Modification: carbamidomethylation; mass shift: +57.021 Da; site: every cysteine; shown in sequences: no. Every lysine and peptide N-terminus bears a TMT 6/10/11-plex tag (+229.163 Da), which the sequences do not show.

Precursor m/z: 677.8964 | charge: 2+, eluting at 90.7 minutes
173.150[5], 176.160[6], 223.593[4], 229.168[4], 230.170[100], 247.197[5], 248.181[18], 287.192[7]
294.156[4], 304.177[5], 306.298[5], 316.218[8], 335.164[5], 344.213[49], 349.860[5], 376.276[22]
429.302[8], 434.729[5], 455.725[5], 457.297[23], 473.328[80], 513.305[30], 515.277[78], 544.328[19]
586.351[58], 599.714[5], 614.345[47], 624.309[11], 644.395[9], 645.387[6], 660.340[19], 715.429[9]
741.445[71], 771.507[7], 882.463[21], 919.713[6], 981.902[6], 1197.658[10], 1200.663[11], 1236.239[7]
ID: GNNVPGNPK
Reliability: 99%
Lower-ranked matches: nothing close
Modifications: only the fixed ones
Elemental formula: C53[13C]8H101N15[15N]2O17
Calculated mass: 1353.7770 Da
Cleavages seen: 6 of 8
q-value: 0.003
Neutral mass: 1353.778 Da
Residues whose order the peaks leave open: G6-N7
Peaks accounted for:
230.170 tag ion
473.328 y2
515.277 b3
741.445 y5
586.351 a4
614.345 b4
376.276 y1
882.463 b7
644.395 y4
287.192 b1

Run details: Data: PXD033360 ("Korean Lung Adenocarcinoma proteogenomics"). Organism(s): Homo sapiens. Recorded for this sample: material: lung tissue; clinical group: never-smoker lung adenocarcinoma without EGFR or ALK alteration; extract: tryptic peptides, high-pH reversed-phase fraction, global proteome; fraction: 19. The peptides come from proteins digested with trypsin. Setup: Q Exactive, HCD.